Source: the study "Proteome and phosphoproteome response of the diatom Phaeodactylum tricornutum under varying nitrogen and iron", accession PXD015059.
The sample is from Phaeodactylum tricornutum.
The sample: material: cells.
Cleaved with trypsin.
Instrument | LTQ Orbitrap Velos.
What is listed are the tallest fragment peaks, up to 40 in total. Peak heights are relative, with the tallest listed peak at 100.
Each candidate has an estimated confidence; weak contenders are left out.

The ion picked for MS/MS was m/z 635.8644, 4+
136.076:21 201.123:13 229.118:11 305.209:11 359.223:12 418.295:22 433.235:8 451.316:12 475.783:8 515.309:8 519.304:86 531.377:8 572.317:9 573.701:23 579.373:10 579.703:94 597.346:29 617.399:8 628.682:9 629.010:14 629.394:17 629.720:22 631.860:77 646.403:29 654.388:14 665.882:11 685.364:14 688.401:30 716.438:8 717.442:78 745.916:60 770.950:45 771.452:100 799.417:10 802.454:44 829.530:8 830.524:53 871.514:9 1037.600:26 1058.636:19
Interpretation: none found
Precursor neutral mass: 2539.428 Da